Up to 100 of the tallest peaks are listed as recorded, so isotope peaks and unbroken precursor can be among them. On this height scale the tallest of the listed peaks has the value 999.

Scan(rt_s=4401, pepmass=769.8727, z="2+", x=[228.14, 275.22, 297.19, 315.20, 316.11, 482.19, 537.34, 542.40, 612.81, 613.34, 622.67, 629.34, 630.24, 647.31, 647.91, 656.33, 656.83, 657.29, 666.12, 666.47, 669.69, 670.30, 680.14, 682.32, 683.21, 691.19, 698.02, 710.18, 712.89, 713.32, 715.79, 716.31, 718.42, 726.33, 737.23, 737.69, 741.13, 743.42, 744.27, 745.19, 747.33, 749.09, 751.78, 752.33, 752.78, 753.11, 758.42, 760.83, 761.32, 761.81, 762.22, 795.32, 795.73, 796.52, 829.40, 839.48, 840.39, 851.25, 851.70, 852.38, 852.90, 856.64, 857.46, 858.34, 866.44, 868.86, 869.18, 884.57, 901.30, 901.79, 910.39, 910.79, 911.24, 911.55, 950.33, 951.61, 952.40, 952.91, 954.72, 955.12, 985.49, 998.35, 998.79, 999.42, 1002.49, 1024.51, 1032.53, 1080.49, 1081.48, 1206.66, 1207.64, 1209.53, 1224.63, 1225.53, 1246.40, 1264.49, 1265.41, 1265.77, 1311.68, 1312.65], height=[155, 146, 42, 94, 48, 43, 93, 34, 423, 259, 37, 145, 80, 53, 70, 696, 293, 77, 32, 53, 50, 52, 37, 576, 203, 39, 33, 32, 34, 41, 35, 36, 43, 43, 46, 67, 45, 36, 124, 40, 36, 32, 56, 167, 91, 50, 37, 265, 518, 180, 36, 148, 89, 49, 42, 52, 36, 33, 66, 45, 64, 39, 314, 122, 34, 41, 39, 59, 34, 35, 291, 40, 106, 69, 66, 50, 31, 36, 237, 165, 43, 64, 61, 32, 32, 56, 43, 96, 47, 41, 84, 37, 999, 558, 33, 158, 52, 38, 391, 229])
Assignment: NLSPENFAEFDKK (0.99)
Formula: C69H103N17O23 | Calculated monoisotopic mass: 1537.7413 Da | Intensity explained: 42% | Organism: Prymnesium parvum
Annotation: 228.14 -> b2, 275.22 -> y2, 297.19 -> b3-H2O, 315.20 -> b3, 537.34 -> y4, 612.81 -> y10²⁺, 656.33 -> y11²⁺, 666.47 -> y5, 712.89 -> y12²⁺, 761.32 -> precursor-H2O²⁺, 866.44 -> y7-H2O, 985.49 -> b9-NH3, 1002.49 -> b9, 1206.66 -> y10-H2O, 1207.64 -> y10-NH3, 1224.63 -> y10, 1225.53 -> y10+i, 1264.49 -> b11, 1265.41 -> b11+i, 1311.68 -> y11, 1312.65 -> y11+i

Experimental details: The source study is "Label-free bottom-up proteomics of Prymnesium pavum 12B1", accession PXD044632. The sample material stems from Prymnesium parvum. Lyophilized cells lysed in urea/SDS buffer, sonicated, reduced (DTT), alkylated (IAA), trypsin digested; nanoLC C18 (150 mm) 183-min gradient, Orbitrap Fusion positive mode, data-dependent HCD with ion-trap MS2. Experimental condition: strain: 12B1; material: lyophilized cell pellet; extract: tryptic peptides (urea/SDS lysate). The peptides result from digestion with trypsin. Setup: Orbitrap Fusion, CID. MS2 resolution: low (0.5 m/z tolerance).